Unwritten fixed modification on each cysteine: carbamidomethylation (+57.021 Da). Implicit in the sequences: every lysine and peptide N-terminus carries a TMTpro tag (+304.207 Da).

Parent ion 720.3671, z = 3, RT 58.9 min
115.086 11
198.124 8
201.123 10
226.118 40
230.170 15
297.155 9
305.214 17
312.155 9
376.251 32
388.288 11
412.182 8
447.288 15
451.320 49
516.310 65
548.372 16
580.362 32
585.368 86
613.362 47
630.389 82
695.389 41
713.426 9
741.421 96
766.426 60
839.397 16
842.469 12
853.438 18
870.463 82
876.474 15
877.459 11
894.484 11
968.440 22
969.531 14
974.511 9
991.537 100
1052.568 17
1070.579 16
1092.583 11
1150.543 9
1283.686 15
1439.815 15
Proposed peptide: AAS(+79.97)PQEVTPQADEK (99%)
Modifications: phosphorylation on S3
Precursor mass error: -0.4 ppm
Cleavages seen: 11 of 13
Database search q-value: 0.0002
Species: Mus musculus
Observed mass: 2158.079 Da
Peak identities: 451.320 = y1, 580.362 = y2, 695.389 = y3, 766.426 = y4, 894.484 = y5, 991.537 = y6, 1092.583 = y7, 376.251 = b1, 447.288 = b2, 839.397 = b5, 968.440 = b6, 876.474 = y5-H2O, 877.459 = y5-NH3, 974.511 = y6-NH3, 516.310 = b3-H3PO4, 613.362 = b4-H3PO4, 741.421 = b5-H3PO4, 870.463 = b6-H3PO4, 969.531 = b7-H3PO4, 1070.579 = b8-H3PO4, 1150.543 = b8-H2O, 198.124 = PQ-CO internal, 201.123 = VT internal, 226.118 = PQ internal, 297.155 = PQA internal, 412.182 = PQAD internal, 305.214 = cleaved tag

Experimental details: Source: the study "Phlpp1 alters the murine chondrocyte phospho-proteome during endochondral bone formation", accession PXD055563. The sample analysed here came from Mus musculus. The sample: material: chondrocytes; extract: phosphopeptide enriched (Fe-NTA); fraction: 09. Proteolysis was carried out with trypsin. Measured on Orbitrap Fusion Lumos.